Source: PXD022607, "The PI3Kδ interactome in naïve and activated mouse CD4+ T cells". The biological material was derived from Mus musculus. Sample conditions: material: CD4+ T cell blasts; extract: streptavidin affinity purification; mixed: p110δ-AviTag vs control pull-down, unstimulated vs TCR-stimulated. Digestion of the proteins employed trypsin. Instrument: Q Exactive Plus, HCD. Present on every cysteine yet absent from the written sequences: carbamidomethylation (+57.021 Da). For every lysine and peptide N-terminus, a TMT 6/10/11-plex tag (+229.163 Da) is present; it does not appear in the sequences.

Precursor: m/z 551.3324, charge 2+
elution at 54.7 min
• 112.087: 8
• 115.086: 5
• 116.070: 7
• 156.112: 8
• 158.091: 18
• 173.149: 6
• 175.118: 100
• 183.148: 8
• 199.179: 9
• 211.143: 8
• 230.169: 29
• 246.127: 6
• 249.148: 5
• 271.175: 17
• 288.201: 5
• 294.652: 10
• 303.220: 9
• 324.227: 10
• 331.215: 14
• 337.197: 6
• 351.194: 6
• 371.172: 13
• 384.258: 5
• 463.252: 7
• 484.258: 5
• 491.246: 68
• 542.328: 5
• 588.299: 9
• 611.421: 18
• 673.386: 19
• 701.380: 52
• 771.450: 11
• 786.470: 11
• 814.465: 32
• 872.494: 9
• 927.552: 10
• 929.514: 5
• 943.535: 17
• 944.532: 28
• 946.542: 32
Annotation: y1 +R = 175.118; y2 +L = 288.201; y5 +PLL = 611.421; y6 +C = 771.450; b1 +T = 331.215; b2 +C = 491.246; b3 +P = 588.299; b4 +L = 701.380; b5 +L = 814.465; b6 +L = 927.552; y1-17 = 158.091; y2-17 = 271.175; y3-17 = 384.258; a1 = 303.220; a2 = 463.252; a4 = 673.386; a5 = 786.470; precursor-18^2 = 542.328; PL-28 internal = 183.148; PL internal = 211.143; PLL internal = 324.227; CPL internal = 371.172; CPLL internal = 484.258; R-17 immonium = 112.087; cleaved tag = 230.169
Top hit: TCPLLLR
P(correct): 0.99
Chemical formula: C46[13C]4H89N12[15N]O12S
Calculated monoisotopic mass: 1100.6579 Da
Error: -6.9 ppm
Cleavages seen: 6 of 6
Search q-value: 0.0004
Neutral mass: 1100.650 Da